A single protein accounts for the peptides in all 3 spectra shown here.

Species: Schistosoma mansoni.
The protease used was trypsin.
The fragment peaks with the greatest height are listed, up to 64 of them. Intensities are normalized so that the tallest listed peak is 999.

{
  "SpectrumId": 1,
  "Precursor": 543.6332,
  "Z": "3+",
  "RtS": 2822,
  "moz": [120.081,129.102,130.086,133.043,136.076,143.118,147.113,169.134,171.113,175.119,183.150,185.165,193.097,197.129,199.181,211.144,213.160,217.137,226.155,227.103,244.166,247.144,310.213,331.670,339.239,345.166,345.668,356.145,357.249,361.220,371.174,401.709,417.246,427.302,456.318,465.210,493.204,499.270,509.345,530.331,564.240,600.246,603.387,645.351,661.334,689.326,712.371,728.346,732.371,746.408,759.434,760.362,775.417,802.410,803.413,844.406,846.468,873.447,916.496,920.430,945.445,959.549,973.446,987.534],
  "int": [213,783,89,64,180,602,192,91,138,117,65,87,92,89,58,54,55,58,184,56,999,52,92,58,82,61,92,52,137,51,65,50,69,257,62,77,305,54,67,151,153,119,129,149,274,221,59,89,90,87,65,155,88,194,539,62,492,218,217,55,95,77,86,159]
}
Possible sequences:
1. GIKPLC[Carbamidomethyl]NDQFVIPK: 0.99
What each peak is: {"120.081": "immonium F", "129.102": "y1-H2O", "130.086": "y1-NH3", "133.043": "immonium C(cam)", "143.118": "a2", "147.113": "y1", "171.113": "b2", "226.155": "y2-H2O", "244.166": "y2", "310.213": "internal VIP", "339.239": "y3-H2O", "357.249": "y3", "371.174": "internal PLC[Carbamidomethyl]", "456.318": "y4", "499.270": "internal KPLC[Carbamidomethyl]", "509.345": "b5", "600.246": "internal PLC[Carbamidomethyl]ND", "603.387": "y5", "846.468": "y7"}

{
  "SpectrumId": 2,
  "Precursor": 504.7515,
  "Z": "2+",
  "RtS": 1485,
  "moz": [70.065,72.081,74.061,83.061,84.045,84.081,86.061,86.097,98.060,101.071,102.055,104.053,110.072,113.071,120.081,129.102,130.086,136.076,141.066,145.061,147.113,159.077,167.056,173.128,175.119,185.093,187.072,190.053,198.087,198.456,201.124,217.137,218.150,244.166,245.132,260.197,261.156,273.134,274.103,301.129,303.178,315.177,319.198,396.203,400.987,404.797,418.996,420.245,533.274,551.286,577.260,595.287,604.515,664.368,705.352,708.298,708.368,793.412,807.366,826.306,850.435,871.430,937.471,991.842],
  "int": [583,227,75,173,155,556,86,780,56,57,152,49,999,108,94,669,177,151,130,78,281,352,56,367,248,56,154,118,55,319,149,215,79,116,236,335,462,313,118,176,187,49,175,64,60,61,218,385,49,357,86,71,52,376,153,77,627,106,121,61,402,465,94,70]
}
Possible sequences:
1. ASGELMTTAK: 0.90
What each peak is: {"74.061": "immonium T", "84.045": "immonium E-H2O", "84.081": "immonium K-NH3", "86.097": "immonium L/I", "102.055": "immonium E", "104.053": "immonium M", "129.102": "y1-H2O", "130.086": "y1-NH3", "141.066": "b2-H2O", "147.113": "y1", "159.077": "b2", "198.087": "b3-H2O", "201.124": "y2-NH3", "218.150": "y2", "274.103": "internal SGE", "319.198": "y3", "420.245": "y4", "533.274": "y5-H2O", "551.286": "y5", "664.368": "y6", "793.412": "y7", "850.435": "y8", "937.471": "y9"}

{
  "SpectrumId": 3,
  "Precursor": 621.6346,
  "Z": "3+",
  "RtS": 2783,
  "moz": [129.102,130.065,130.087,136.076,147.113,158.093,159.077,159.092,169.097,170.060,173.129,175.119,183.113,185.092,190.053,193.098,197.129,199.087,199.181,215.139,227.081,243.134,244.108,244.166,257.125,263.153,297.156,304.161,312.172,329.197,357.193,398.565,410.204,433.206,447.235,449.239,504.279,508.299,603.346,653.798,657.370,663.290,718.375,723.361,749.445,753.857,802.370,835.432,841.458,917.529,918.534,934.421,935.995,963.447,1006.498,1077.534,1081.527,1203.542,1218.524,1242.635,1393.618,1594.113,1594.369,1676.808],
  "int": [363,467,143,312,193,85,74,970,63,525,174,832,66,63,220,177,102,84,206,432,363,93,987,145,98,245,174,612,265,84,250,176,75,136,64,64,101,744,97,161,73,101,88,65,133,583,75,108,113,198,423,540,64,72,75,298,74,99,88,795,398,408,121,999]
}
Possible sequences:
1. WGIISASVDDRTEEER: 0.99
What each peak is: {"158.093": "y1-NH3", "159.077": "internal SA", "159.092": "immonium W", "175.119": "y1", "244.108": "b2", "304.161": "y2", "329.197": "a3", "357.193": "b3", "410.204": "y6++", "433.206": "y3", "653.798": "y11++", "663.290": "y5", "753.857": "y13++", "802.370": "y6-NH3", "934.421": "y7", "1218.524": "y10-NH3", "1393.618": "y12", "1676.808": "y15"}

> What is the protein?
Glutamate--cysteine ligase (A0A3Q0KCJ1).

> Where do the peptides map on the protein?
WGIISASVDDRTEEER (297-312), GIKPLCNDQFVIPK (313-326), ASGELMTTAK (605-614).

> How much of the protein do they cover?
The peptides include 40 of the 696 residues of the protein (6%).